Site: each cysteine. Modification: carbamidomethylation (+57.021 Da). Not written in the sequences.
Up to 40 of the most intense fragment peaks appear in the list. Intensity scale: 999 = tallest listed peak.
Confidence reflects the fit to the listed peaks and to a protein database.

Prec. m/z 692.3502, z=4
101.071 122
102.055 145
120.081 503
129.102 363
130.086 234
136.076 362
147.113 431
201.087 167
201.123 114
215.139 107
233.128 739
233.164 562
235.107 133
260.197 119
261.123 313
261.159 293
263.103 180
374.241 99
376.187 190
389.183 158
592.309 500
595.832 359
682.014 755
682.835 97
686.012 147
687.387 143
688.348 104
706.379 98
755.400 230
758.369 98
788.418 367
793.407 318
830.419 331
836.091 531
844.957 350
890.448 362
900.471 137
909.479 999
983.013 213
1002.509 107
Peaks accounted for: 147.113 -> y(1)+ +K | 260.197 -> y(2)+ +L | 595.832 -> y(10)++ | 592.309 -> y(15)+++ | 793.407 -> y(20)+++ | 836.091 -> y(21)+++ +Q | 890.448 -> y(22)+++ +Y | 261.123 -> b(2)+ +PY | 389.183 -> b(3)+ +Q | 682.835 -> b(11)++ | 129.102 -> y(1)-H2O+ | 130.086 -> y(1)-NH3+ | 233.128 -> a(2)+ | 233.164 -> internal FI-CO | 235.107 -> internal DF-CO | 261.159 -> internal FI | 263.103 -> internal DF | 374.241 -> internal FII | 376.187 -> internal DFI | 101.071 -> Q immonium | 102.055 -> E immonium | 120.081 -> F immonium | 136.076 -> Y immonium
Likeliest peptide: PYQDFIIDSREPDATTRVCELLK
How sure: 90%
Modifications: only the fixed ones
Share of listed intensity explained: 61%
Source protein: CCA tRNA nucleotidyltransferase 1, mitochondrial (TRNT1, Q96Q11)
Taxon: Homo sapiens
Measured neutral mass: 2765.372 Da
Order not fixed by the main ion series: D4-D8, S9-E11, P12-D13, A14-L21

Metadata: The sample under study is from Homo sapiens. Sample details: material: colorectal tissue, microdissected cells (FFPE); clinical group: adenoma. Proteins were subjected to digestion with trypsin. Fragmentation was carried out by HCD.